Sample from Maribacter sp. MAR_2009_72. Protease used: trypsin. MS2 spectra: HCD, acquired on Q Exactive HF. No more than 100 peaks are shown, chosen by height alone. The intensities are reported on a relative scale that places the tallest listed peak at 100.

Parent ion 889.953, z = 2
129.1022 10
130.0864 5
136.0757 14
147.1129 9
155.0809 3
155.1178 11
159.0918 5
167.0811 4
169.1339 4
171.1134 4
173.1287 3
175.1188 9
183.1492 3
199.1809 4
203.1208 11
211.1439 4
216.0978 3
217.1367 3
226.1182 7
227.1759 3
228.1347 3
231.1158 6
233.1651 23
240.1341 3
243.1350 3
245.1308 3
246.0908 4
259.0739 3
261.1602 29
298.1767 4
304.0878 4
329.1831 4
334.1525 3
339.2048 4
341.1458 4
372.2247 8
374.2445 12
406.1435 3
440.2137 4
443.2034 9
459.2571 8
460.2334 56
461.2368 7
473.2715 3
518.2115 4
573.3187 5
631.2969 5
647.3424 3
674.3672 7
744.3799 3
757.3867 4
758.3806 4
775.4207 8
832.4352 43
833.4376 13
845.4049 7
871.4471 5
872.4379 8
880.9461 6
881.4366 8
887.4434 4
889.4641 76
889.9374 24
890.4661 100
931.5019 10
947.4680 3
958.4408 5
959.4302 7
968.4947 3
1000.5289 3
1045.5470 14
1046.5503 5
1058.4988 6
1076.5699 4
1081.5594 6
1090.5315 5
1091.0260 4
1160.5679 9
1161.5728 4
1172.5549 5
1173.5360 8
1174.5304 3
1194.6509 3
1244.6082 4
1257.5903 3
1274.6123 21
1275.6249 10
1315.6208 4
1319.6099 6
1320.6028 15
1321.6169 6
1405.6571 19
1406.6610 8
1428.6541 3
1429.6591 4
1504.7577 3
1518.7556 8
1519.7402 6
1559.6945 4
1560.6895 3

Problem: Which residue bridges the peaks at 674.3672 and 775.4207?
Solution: A residue mass of 101.0477, that of threonine (T), matches the observed gap of 101.0535.

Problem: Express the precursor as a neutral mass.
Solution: 1777.891 Da = 2 × (m/z − 1.00728).

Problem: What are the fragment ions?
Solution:
| m/z | ion |
|---|---|
| 155.0809 | PG internal |
| 175.1188 | y_1 |
| 183.1492 | IP-CO internal |
| 199.1809 | IL-CO internal |
| 211.1439 | IP internal |
| 217.1367 | LM-CO internal |
| 227.1759 | IL internal |
| 233.1651 | a_2 |
| 245.1308 | LM internal |
| 246.0908 | MN internal |
| 261.1602 | b_2 |
| 374.2445 | b_3 |
| 443.2034 | y_4-NH3 |
| 460.2334 | y_4 |
| 461.2368 | y_4 isotope |
| 573.3187 | y_5 |
| 674.3672 | y_6 |
| 758.3806 | y_7-NH3 |
| 775.4207 | y_7 |
| 832.4352 | y_8 |
| 833.4376 | y_8 isotope |
| 880.9461 | prec-H2O 2+ |
| 881.4366 | prec-NH3 2+ |
| 931.5019 | y_9 |
| 947.4680 | b_8 |
| 1045.5470 | y_10 |
| 1046.5503 | y_10 isotope |
| 1160.5679 | y_11 |
| 1161.5728 | y_11 isotope |
| 1257.5903 | y_12-NH3 |
| 1274.6123 | y_12 |
| 1275.6249 | y_12 isotope |
| 1405.6571 | y_13 |
| 1406.6610 | y_13 isotope |
| 1518.7556 | y_14 |

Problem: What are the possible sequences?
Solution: FILMNDNVGTTIPGMR
Certainty: high, 99%

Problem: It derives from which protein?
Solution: Predicted oxidoreductase (SAMN05192545_2615, A0ABY0UQG2, Maribacter dokdonensis), residues 269 to 284; the same sequence is also encoded elsewhere (other genes: 1).

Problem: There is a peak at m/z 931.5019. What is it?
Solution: The ion y_9 accounts for m/z 931.5019: the last 9 residues (VGTTIPGMR), charge 1+.